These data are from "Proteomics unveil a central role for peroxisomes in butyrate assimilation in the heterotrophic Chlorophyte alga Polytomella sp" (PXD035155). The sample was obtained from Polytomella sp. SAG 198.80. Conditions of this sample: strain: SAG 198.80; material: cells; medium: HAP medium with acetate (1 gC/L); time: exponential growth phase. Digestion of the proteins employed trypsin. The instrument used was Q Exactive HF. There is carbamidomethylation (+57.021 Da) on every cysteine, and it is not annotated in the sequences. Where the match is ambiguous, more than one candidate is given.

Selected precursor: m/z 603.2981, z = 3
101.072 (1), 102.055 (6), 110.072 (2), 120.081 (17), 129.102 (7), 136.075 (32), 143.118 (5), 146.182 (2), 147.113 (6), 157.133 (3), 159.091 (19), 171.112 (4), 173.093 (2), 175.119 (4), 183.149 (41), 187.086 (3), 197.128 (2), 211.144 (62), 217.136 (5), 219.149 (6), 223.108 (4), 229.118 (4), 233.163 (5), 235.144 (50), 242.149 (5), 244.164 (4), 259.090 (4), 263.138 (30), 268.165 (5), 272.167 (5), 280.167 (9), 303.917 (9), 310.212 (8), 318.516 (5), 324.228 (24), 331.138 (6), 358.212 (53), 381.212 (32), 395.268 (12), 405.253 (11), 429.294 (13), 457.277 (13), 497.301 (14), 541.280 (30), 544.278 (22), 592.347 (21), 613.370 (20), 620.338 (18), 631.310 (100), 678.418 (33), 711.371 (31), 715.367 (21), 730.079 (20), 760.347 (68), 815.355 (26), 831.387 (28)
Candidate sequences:
* YVPLFVEEAESYFSK, 0.99
Elemental formula: C87H122N16O26
Bond coverage: 8 of 14
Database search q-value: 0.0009
Source protein: Sterol 14-demethylase (PPAR00522_LOCUS5680, A0A7S0UU60)
Location: 146-160
Order not fixed by the main ion series: Y1-V2, P3-F5, V6-E8, F13-S14
Identified fragments: y5 631.31 | y6 760.35 | internal PL 211.14 | internal PLF 358.21 | a2 235.14 | internal PL-CO 183.15 | y3 381.21 | Imm-Y 136.08 | b2 263.14 | y7 831.39 | y4 544.28 | internal PLFVEE 715.37 | a5 592.35 | b5 620.34 | Imm-F 120.08 | internal VPLF 457.28 | internal VPL 310.21 | y1-H2O 129.10 | Imm-E 102.06 | y1 147.11 | internal VE 229.12 | internal EE 259.09 | internal VP 197.13